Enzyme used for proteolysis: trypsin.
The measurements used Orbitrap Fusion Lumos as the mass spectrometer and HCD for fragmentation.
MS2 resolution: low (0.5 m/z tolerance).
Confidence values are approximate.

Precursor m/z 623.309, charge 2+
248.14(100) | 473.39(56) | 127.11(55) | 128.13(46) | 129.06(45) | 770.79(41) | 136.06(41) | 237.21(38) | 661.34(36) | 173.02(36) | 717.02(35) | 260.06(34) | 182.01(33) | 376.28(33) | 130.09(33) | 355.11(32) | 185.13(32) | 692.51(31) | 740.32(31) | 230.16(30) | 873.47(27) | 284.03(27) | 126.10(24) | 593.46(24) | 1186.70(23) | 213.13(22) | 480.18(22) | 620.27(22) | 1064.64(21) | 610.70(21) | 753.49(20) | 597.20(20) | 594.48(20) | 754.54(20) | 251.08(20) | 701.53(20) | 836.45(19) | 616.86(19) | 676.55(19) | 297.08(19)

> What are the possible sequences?
DGSIVIHNLDY, probability 99%

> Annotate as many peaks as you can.
136.06: imm. Y; 661.34: y5; 173.02: b2; 260.06: b3; 182.01: y1; 355.11: b4-H2O; 873.47: y7; 1064.64: b10; 836.45: b8; 297.08: y2

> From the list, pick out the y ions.
y1, y2, y5 and y7.

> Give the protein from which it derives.
Myelin protein P0 (Mpz, P27573), residues 109 to 119.